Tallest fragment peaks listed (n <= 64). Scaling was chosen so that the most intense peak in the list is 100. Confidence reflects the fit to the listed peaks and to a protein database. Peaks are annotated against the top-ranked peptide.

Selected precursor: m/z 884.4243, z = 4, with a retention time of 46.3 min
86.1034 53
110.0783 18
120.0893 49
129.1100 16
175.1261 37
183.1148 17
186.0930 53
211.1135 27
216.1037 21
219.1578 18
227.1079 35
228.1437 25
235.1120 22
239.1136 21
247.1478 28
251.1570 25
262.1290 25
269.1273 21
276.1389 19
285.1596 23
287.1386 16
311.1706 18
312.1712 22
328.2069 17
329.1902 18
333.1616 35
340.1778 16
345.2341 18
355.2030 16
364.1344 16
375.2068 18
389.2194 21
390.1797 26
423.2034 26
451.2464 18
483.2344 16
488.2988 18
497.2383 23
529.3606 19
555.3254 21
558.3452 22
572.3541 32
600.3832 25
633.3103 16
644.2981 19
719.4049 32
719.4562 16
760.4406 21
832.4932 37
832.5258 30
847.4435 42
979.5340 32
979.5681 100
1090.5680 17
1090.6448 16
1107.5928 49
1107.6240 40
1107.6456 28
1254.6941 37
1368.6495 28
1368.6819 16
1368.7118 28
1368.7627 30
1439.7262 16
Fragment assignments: 175.1261 y1, 529.3606 y5, 600.3832 y6, 760.4406 y7, 847.4435 y8, 186.0930 b2, 333.1616 b3, 228.1437 y4-NH3++
Sequence: GQFVVFSMPEIGVVGANSKDDESFFSC(+57.02)AGILAR
Conf.: 60%

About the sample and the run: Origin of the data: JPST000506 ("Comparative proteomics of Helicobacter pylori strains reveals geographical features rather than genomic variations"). The sample: organism: Helicobacter pylori. The digestion used trypsin.